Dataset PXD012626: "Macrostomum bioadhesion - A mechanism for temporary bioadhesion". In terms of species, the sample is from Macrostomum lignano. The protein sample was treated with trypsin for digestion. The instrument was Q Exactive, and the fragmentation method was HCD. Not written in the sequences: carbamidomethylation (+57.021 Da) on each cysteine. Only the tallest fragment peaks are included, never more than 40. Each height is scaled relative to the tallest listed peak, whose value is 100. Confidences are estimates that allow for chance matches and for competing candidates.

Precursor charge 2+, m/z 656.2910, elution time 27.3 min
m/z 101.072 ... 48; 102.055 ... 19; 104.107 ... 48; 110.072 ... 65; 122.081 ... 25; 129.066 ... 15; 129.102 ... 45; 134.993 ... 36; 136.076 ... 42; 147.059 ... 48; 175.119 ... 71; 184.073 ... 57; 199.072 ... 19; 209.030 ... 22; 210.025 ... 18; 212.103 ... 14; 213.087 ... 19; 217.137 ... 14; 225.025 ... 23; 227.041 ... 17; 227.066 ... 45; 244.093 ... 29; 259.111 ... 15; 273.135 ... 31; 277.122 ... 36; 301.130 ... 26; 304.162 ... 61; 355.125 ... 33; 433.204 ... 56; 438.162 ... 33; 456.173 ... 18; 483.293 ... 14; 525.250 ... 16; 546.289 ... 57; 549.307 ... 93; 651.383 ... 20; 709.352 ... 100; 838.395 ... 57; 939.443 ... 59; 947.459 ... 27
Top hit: EDQTEYIEER
Estimated confidence: 0.50
Lower-ranked matches: EDQTEYLEER, 0.50
The sequence fits with Ile and with Leu.
Measured neutral mass: 1310.567 Da
Fragment matches (best match): [(709.352, "y5"), (175.119, "y1"), (304.162, "y2"), (939.443, "y7"), (838.395, "y6"), (546.289, "y4"), (433.204, "y3"), (101.072, "immonium Q"), (227.066, "b2-H2O"), (136.076, "immonium Y"), (355.125, "b3-H2O"), (244.093, "internal DQ"), (102.055, "a1"), (456.173, "b4-H2O"), (525.250, "y8-H2O++")]